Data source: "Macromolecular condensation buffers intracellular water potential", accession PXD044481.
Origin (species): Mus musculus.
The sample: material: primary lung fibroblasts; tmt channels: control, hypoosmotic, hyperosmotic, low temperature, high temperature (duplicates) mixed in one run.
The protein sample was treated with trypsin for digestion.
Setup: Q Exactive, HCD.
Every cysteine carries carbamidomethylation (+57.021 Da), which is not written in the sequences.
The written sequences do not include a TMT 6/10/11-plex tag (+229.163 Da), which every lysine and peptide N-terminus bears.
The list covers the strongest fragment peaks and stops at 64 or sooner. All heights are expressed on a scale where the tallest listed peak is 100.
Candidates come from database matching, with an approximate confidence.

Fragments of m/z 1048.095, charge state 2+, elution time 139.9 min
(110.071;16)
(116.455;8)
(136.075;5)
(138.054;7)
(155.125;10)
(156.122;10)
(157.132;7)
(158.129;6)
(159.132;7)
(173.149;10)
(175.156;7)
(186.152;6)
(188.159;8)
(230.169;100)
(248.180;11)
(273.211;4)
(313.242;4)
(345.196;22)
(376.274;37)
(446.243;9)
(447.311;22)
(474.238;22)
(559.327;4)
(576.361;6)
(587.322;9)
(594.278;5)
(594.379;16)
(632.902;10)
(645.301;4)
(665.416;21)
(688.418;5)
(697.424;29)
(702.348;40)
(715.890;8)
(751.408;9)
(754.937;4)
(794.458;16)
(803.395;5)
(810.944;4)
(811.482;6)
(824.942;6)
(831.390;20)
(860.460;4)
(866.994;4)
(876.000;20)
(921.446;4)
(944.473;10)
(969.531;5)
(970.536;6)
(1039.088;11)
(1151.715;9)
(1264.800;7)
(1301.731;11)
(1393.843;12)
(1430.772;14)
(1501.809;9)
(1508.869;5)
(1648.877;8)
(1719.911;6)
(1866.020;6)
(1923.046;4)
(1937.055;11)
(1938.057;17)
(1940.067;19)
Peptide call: DELDELKEAFAK
Certainty: 99%
Modifications: only the fixed ones
Theoretical neutral mass: 2094.1817 Da
Matched intensity: 73%
Cleavages seen: 11 of 11
Source protein: Plastin-3 (Pls3, Q99K51)
Residues: 12-23
Neutral mass: 2094.175 Da
Fragment assignments:
(110.071;16) n/a
(116.455;8) n/a
(136.075;5) n/a
(138.054;7) n/a
(155.125;10) n/a
(156.122;10) n/a
(157.132;7) n/a
(158.129;6) n/a
(159.132;7) n/a
(173.149;10) n/a
(175.156;7) n/a
(186.152;6) n/a
(188.159;8) n/a
(230.169;100) cleaved tag
(248.180;11) n/a
(273.211;4) n/a
(313.242;4) n/a
(345.196;22) b1
(376.274;37) y1
(446.243;9) a2
(447.311;22) y2
(474.238;22) b2
(559.327;4) a3
(576.361;6) y6^2+
(587.322;9) b3
(594.278;5) n/a
(594.379;16) y3
(632.902;10) y7^2+
(645.301;4) n/a
(665.416;21) y4
(688.418;5) y8-18^2+
(697.424;29) y8^2+
(702.348;40) b4
(715.890;8) b8^2+
(751.408;9) b9^2+
(754.937;4) y9^2+
(794.458;16) y5
(803.395;5) a5
(810.944;4) n/a
(811.482;6) y10^2+
(824.942;6) b10^2+
(831.390;20) b5
(860.460;4) b11^2+
(866.994;4) y11-18^2+
(876.000;20) y11^2+
(921.446;4) n/a
(944.473;10) b6
(969.531;5) n/a
(970.536;6) n/a
(1039.088;11) precursor-18^2+
(1151.715;9) y6
(1264.800;7) y7
(1301.731;11) b7
(1393.843;12) y8
(1430.772;14) b8
(1501.809;9) b9
(1508.869;5) y9
(1648.877;8) b10
(1719.911;6) b11
(1866.020;6) n/a
(1923.046;4) n/a
(1937.055;11) n/a
(1938.057;17) n/a
(1940.067;19) n/a